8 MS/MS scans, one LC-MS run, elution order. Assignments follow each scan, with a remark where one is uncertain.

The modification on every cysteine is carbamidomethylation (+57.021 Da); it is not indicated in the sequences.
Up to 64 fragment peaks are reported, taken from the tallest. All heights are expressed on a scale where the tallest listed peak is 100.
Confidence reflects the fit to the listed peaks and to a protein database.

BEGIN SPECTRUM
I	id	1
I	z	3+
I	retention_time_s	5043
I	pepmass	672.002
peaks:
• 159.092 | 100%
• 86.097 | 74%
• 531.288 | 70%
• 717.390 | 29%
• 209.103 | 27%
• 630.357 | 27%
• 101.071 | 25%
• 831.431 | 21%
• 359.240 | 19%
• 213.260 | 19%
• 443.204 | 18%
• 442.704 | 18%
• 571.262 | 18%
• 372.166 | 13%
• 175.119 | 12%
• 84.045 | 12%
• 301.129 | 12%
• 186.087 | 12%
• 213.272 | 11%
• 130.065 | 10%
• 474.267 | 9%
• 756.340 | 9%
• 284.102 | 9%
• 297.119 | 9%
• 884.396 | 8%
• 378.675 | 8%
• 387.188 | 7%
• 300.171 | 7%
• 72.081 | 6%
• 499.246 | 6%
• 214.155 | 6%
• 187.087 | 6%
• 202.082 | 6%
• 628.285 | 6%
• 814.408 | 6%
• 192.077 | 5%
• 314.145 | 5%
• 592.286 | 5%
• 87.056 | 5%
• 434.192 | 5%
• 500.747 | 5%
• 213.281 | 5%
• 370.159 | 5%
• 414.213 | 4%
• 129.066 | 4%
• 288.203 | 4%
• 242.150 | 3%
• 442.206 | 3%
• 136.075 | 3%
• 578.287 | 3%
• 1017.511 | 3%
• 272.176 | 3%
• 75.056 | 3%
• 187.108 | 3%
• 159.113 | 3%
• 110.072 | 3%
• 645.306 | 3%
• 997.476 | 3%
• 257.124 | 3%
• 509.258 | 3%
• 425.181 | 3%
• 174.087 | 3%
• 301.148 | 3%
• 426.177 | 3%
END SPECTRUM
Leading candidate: AHYAQGQQLWNSVGDALR [99%]
Annotated peaks: {"72.081": "imm(V)", "84.045": "imm(Q-NH3)", "86.097": "imm(L/I)", "87.056": "imm(N)", "101.071": "imm(Q)", "110.072": "imm(H)", "136.075": "imm(Y)", "159.092": "imm(W)", "159.113": "internal SV-CO", "174.087": "internal NS-CO", "175.119": "y1", "186.087": "internal QG", "187.108": "internal SV", "202.082": "internal NS", "209.103": "b2", "214.155": "internal QL-CO", "242.150": "internal QL", "257.124": "internal QQ", "272.176": "internal LW-CO", "288.203": "y2", "300.171": "internal LW", "301.129": "internal HY", "301.148": "internal NSV", "314.145": "internal QGQ", "359.240": "y3", "370.159": "b7-NH3++", "372.166": "b3", "378.675": "b7++", "414.213": "internal LWN", "434.192": "b8-NH3++", "442.206": "internal QGQQ", "442.704": "b8++", "443.204": "b4", "474.267": "y4", "499.246": "b9++", "500.747": "y9-NH3++", "509.258": "y9++", "531.288": "y5", "571.262": "b5", "592.286": "b10++", "628.285": "b6", "630.357": "y6", "717.390": "y7", "756.340": "b7", "814.408": "y8-NH3", "831.431": "y8", "884.396": "b8", "997.476": "b9", "1017.511": "y9"}

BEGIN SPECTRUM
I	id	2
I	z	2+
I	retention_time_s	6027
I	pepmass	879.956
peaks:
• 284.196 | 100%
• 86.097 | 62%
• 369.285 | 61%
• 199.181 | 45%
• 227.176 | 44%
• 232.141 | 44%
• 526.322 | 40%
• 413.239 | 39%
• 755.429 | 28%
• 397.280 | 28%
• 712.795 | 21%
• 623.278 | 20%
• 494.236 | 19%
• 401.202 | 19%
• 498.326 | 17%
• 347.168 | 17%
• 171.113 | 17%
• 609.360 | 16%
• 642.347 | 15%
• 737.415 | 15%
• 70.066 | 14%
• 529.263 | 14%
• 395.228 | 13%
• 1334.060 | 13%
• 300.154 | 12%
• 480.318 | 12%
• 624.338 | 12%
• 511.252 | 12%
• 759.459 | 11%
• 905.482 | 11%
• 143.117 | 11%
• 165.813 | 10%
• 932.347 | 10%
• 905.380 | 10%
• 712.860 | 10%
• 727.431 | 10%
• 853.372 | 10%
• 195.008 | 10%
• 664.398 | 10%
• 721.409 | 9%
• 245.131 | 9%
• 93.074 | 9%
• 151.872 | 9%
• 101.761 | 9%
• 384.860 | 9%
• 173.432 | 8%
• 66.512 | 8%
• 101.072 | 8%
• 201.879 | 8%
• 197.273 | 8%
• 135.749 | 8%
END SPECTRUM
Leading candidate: ILGLETQPNGIEFDGR [99%]
Annotated peaks: {"70.066": "imm(P)", "86.097": "imm(L/I)", "101.072": "imm(Q)", "143.117": "internal LG-CO", "171.113": "internal LG", "199.181": "a2", "227.176": "b2", "232.141": "y2", "284.196": "b3", "300.154": "internal GLE", "347.168": "y3", "369.285": "a4", "397.280": "b4", "401.202": "internal GLET", "413.239": "internal LGLE", "494.236": "y4", "498.326": "a5", "511.252": "internal PNGIE", "526.322": "b5", "609.360": "b6-H2O", "623.278": "y5", "727.431": "a7", "737.415": "b7-H2O", "755.429": "b7"}

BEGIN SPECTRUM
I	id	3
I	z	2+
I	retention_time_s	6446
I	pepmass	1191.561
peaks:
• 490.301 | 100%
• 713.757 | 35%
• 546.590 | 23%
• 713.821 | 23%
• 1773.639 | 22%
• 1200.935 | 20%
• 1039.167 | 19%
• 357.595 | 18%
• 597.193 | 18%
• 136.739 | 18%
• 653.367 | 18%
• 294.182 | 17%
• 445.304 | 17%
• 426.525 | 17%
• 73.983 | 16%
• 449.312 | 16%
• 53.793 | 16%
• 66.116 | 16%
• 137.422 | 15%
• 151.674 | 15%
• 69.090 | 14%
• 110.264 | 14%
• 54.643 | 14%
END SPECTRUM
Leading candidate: GVTTNSNSGIEDYEVYYPVFK [60%]
Annotated peaks: {"294.182": "y2", "490.301": "y4", "653.367": "y5"}

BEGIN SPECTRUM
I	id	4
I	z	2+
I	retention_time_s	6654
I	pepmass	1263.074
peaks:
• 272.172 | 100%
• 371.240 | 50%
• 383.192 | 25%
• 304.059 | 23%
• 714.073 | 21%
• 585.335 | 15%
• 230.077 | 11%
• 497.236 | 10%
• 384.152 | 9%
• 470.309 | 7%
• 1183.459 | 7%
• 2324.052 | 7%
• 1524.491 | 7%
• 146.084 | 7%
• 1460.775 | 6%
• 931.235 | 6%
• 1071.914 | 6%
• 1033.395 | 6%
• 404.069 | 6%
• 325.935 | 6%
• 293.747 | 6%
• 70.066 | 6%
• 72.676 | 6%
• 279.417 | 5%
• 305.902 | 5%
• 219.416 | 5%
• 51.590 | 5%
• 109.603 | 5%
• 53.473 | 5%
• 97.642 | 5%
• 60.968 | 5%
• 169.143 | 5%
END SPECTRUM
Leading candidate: DNPGLDFSDASSSSPTQSFDVVPR [90%]
Annotated peaks: {"70.066": "imm(P)", "230.077": "b2", "272.172": "y2", "371.240": "y3", "383.192": "internal PGLD", "384.152": "b4", "470.309": "y4", "497.236": "b5", "585.335": "y5"}

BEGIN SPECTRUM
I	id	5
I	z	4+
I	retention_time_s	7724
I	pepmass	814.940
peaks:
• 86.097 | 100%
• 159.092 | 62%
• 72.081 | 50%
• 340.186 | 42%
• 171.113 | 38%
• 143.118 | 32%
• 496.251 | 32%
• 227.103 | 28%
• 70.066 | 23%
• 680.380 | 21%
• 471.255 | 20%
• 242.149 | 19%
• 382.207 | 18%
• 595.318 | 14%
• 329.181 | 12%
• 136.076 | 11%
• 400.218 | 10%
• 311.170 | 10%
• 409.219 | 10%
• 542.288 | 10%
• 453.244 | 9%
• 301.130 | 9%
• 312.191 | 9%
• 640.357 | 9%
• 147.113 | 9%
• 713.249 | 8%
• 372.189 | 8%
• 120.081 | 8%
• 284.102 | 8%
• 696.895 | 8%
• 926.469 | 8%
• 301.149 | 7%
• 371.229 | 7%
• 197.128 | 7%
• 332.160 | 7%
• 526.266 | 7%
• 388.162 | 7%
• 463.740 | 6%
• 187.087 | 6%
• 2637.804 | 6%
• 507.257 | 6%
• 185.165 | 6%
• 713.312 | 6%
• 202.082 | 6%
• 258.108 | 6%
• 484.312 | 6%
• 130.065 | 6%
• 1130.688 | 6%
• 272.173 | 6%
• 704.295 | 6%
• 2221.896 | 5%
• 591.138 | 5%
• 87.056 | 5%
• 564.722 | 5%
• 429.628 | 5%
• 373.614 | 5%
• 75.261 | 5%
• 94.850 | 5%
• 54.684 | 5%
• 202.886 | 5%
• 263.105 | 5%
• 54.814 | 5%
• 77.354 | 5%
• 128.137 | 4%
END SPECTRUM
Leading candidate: AVASAAASSPKPQLIVLPEIWNSPYAVSSFR [90%]
Annotated peaks: {"70.066": "imm(P)", "72.081": "imm(V)", "86.097": "imm(L/I)", "87.056": "imm(N)", "120.081": "imm(F)", "136.076": "imm(Y)", "143.118": "a2", "159.092": "imm(W)", "171.113": "b2", "202.082": "internal NS", "227.103": "internal PE", "242.149": "b3", "301.130": "internal WN", "301.149": "internal ASAA", "311.170": "b4-H2O", "329.181": "b4", "332.160": "internal PYA", "340.186": "internal LPE", "382.207": "b5-H2O", "388.162": "internal WNS", "400.218": "b5", "409.219": "y3", "453.244": "b6-H2O", "463.740": "y8++", "471.255": "b6", "496.251": "y4", "507.257": "y9++", "526.266": "internal PEIW", "542.288": "b7", "595.318": "y5", "640.357": "b14++", "696.895": "b15++", "926.469": "y8"}

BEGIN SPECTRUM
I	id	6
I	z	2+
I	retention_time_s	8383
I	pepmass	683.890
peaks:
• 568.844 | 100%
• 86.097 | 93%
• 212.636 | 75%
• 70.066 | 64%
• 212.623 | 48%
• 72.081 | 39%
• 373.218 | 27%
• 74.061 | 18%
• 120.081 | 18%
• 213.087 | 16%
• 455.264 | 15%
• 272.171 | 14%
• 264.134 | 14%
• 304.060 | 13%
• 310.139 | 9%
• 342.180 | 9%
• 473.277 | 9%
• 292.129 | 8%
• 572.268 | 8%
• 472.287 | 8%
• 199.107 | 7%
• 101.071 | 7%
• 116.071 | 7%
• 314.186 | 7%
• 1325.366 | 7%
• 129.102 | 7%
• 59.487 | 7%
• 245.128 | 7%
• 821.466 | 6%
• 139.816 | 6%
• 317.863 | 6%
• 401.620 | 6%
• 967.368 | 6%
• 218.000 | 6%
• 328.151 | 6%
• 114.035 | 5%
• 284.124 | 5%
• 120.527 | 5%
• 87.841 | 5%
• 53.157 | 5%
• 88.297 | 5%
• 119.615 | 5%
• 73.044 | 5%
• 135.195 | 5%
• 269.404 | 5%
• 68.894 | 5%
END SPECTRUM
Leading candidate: (+42.01)-STPPFLPLVTPR [99%]
Annotated peaks: {"70.066": "imm(P)", "72.081": "imm(V)", "74.061": "imm(T)", "86.097": "imm(L/I)", "120.081": "imm(F)", "199.107": "internal TP", "213.087": "b2-H2O", "245.128": "internal PF", "272.171": "y2", "310.139": "b3-H2O", "328.151": "b3", "342.180": "internal PPF", "373.218": "y3", "455.264": "y4-NH3", "472.287": "y4", "568.844": "y10++", "572.268": "b5"}

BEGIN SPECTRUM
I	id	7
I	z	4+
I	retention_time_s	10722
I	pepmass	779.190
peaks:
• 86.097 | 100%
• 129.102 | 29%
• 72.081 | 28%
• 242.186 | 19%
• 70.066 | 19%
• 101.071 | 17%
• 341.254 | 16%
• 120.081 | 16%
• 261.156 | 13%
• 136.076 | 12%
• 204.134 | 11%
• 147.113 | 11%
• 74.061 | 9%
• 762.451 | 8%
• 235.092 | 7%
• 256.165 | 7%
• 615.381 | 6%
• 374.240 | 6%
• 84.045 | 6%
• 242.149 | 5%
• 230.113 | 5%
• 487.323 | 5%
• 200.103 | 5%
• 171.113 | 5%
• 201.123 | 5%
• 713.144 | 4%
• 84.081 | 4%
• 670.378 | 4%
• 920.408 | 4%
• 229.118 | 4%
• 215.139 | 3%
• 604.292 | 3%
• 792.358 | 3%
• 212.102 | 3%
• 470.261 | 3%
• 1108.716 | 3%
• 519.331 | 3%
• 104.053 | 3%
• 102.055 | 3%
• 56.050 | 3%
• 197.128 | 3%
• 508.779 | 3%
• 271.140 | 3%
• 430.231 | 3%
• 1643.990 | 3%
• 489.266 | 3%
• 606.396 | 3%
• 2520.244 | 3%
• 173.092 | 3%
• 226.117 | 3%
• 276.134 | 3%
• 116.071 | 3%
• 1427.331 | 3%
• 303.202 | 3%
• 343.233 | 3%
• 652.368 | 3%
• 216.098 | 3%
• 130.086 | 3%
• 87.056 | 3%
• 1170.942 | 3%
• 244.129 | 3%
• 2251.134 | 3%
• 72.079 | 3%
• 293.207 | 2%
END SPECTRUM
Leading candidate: LKVPPAIAQFSNTLDKNTATQLFQLLNK [90%]
Annotated peaks: {"70.066": "imm(P)", "72.081": "imm(V)", "74.061": "y1++", "84.045": "imm(Q-NH3)", "84.081": "imm(K-NH3)", "86.097": "imm(L/I)", "87.056": "imm(N)", "101.071": "imm(Q)", "120.081": "imm(F)", "129.102": "y1-H2O", "130.086": "y1-NH3", "147.113": "y1", "173.092": "internal TA", "197.128": "internal VP", "200.103": "internal AQ", "201.123": "internal LD-CO", "212.102": "internal TQ-H2O", "215.139": "internal TL", "216.098": "internal NT", "229.118": "internal LD", "230.113": "internal TQ", "242.149": "internal QL", "242.186": "b2", "244.129": "y2-NH3", "256.165": "internal AIA", "261.156": "y2", "276.134": "internal QF", "341.254": "b3", "374.240": "y3", "487.323": "y4", "606.396": "b6", "615.381": "y5", "762.451": "y6"}

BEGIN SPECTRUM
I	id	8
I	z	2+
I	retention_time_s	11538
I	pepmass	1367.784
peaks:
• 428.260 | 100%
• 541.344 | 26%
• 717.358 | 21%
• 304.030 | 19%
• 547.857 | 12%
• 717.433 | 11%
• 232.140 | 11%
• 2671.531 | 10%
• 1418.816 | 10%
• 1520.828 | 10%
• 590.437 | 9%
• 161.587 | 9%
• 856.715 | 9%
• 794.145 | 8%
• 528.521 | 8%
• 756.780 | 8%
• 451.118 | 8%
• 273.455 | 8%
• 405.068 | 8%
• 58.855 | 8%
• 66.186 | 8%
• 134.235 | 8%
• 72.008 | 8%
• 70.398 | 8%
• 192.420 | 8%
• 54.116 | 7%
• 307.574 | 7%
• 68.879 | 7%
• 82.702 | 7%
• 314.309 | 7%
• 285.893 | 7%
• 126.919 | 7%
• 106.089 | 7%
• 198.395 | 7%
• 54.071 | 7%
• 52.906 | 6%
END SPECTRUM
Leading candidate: EGGSIPVTLDFANILNLNVLLLPVGR [60%]
Annotated peaks: {"232.140": "y2", "428.260": "y4", "541.344": "y5"}

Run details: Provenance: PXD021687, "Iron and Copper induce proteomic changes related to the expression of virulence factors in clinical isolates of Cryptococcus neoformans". Organism of origin: Cryptococcus neoformans VNI. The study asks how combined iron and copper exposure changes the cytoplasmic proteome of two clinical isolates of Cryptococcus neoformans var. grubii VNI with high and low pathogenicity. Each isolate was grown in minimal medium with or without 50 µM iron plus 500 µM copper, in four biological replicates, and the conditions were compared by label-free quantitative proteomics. The sample: strain: clinical isolate 2807 (VNI); material: cytoplasmic protein extract of yeast cells; medium: minimal medium. Digestion enzyme: trypsin. Instrument: Q Exactive HF.